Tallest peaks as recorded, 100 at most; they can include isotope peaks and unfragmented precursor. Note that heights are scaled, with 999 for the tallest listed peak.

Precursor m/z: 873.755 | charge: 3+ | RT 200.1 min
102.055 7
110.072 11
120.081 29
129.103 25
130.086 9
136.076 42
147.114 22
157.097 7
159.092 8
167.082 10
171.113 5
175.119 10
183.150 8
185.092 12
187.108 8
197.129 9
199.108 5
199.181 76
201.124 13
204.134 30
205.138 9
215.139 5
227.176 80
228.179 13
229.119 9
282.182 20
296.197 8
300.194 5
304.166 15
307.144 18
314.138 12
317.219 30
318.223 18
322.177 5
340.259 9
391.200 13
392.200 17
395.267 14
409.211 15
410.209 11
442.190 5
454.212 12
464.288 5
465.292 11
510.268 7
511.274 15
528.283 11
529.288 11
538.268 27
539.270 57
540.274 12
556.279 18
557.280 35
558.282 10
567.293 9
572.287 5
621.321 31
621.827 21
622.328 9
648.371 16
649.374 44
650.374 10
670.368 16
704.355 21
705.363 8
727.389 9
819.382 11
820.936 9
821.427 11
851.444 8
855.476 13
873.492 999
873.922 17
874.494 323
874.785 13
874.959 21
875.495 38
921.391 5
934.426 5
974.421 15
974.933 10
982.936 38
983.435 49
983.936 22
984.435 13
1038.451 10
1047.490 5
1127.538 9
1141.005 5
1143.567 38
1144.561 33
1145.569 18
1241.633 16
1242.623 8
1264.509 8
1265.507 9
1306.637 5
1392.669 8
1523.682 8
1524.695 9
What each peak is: y_1 (147.114), y_2 (307.144), y_3 (454.212), y_4 (567.293), y_5 (704.355), y_6 (819.382), y_9 (1143.567), y_9++ (572.287), y_10 (1306.637), y_12 (1523.682), y_15++ (934.426), y_16++ (982.936), b_2 (227.176), b_3 (340.259), y_1-H2O (129.103), y_1-NH3 (130.086), y_16-NH3++ (974.421), y_17-H2O++ (1038.451), a_2 (199.181), int. LSV-H2O (282.182), int. LSV (300.194), int. PTD (314.138), Imm-E (102.055), Imm-H (110.072), Imm-F (120.081), Imm-Y (136.076), b_2 isotope (228.179), y_5 isotope (705.363), y_16++ isotope (983.435), y_16++ 2nd isotope (983.936), y_16++ 3rd isotope (984.435), y_9 isotope (1144.561), y_9 2nd isotope (1145.569), y_12 isotope (1524.695)
Match: ILLSVEPTDQGC(cam)YPLNN(deam)HLFC(cam)K [98%]
Modifications: carbamidomethylation on C12, deamidation on N17 and carbamidomethylation on C21
Chemical formula: C116H179N29O36S2
Bond coverage: 13 of 21
Protein: Filamin-binding LIM protein 1 (FBLIM1, Q8WUP2)
Location: 340-361

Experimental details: Sampled organism(s): Homo sapiens. Sample details: material: cells; extract: HLA class I bound peptides (immunoprecipitation); fraction: SCX fraction 2. How were the ions fragmented? By HCD.